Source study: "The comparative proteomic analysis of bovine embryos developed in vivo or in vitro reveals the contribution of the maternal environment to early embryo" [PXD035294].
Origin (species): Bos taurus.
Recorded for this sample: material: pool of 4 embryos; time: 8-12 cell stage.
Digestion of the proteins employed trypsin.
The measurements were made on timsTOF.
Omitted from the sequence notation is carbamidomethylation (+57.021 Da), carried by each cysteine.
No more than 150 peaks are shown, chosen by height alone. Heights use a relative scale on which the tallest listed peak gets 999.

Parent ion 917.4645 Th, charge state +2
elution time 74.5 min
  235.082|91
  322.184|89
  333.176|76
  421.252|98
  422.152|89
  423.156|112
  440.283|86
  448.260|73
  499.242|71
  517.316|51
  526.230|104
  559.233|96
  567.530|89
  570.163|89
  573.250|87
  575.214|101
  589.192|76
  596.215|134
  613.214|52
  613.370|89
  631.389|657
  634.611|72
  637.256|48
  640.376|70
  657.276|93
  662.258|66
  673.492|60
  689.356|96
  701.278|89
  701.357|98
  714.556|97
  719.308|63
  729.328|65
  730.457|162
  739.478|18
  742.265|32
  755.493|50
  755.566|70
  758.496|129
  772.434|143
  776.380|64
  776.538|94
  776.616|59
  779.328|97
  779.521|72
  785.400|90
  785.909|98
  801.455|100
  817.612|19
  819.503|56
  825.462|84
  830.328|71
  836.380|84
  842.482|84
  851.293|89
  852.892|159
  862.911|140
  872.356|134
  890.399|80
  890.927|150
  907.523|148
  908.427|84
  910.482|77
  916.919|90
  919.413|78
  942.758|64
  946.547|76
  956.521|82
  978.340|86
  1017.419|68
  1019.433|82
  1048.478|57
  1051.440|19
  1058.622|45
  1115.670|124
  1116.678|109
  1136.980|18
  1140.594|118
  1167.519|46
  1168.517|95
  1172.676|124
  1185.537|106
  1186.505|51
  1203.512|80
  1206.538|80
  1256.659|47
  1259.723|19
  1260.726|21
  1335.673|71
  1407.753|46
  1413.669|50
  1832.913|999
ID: TYYM[Oxidation]SGGLQSVPIVFR (prob. 99%)
Modified residues: oxidation on M4; Formula: C84H128N20O24S; Intensity explained: 23%; Bond coverage: 10 of 15; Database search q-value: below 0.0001; Species: Bos taurus
Annotation:
y2	322.184
y3	421.252
y4-NH3	517.316
b4	575.214
y5	631.389
b5	662.258
y6	730.457
y14++	785.400
b9	1017.419
y9	1058.622
y10	1115.670
y10 isotope	1116.678
y11	1172.676
b11-H2O	1185.537
b11-NH3	1186.505
b11	1203.512
y12	1259.723
y12 isotope	1260.726
b13	1413.669